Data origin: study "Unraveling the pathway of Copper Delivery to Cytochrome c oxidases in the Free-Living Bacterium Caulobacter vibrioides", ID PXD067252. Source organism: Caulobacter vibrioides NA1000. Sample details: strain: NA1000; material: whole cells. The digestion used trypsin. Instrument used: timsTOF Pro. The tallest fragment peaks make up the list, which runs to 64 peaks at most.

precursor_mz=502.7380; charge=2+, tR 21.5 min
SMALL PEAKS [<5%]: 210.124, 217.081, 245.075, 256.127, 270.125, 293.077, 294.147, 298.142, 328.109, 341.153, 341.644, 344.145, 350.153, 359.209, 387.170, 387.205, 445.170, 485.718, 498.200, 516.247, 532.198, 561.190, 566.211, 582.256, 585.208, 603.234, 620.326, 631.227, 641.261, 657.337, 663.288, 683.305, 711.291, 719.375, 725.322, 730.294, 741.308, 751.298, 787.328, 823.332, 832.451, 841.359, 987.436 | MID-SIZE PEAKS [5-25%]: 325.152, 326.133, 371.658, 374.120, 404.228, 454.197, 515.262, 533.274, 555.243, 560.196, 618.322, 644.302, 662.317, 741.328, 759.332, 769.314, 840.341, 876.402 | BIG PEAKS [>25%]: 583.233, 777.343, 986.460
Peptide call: QVDEEWAK
Certainty: high, 99%
Elemental formula: C44H65N11O16; Error: +0.4 ppm; Share of listed intensity explained: 57%; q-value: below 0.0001; Taxon: Caulobacter vibrioides; Residues the ladder does not order: Q1-V2, A7-K8
Matched peaks: b2-H2O = 210.124 | int. DE-CO = 217.081 | int. DE = 245.075 | b3-H2O = 325.152 | b3-NH3 = 326.133 | int. VDE = 344.145 | int. DEE = 374.120 | int. EWA = 387.170 | y3-NH3 = 387.205 | y3 = 404.228 | int. EEW = 445.170 | b4-H2O = 454.197 | y4-H2O = 515.262 | y4-NH3 = 516.247 | y4 = 533.274 | int. DEEW = 560.196 | b5-H2O = 583.233 | y5-H2O = 644.302 | y5 = 662.317 | y6-H2O = 759.332 | b6-H2O = 769.314 | y6 = 777.343 | b6 = 787.328